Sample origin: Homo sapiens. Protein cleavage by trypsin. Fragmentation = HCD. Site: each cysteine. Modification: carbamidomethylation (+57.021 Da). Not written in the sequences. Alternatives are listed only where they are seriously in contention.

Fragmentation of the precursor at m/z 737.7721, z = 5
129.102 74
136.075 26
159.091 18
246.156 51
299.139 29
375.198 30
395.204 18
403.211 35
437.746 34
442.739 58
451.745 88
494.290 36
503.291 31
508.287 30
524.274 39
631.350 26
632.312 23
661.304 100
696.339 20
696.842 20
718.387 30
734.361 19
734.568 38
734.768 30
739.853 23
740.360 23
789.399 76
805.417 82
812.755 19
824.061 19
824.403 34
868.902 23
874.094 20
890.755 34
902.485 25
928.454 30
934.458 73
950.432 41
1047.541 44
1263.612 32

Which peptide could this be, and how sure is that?
QRNFDKILAEWKQKYEESQSELESSQKEAR
Assignment confidence: highly likely, 95%

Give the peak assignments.
246.156 y2; 375.198 y3; 503.291 y4; 631.350 y5; 718.387 y6; 805.417 y7; 403.211 y7^2; 934.458 y8; 1047.541 y9; 524.274 y9^2; 1263.612 y11; 632.312 y11^2; 696.339 y12^2; 739.853 y13^2; 868.902 y15^2; 950.432 y16^2; 824.061 y20^3; 890.755 y22^3; 928.454 y23^3; 661.304 b5; 789.399 b6; 395.204 b6^2; 902.485 b7; 451.745 b7^2; 508.287 b8^2; 442.739 b7-H2O^2; 734.361 p-NH3^5; 136.075 Imm-Y; 159.091 Imm-W; 696.842 y12^2 isotope; 734.568 p-NH3^5 isotope; 734.768 p-NH3^5 2nd isotope; 740.360 y13^2 isotope; 824.403 y20^3 isotope

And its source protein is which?
Myosin-6 (MYH6, P13533), residues 1448 to 1477; it is shared, with other genes numbering 1.

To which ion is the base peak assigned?
Assignment for m/z 661.304: b5, i.e. the first 5 residues (QRNFD), charge 1+.

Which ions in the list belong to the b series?
b5, b6, b7 and b8.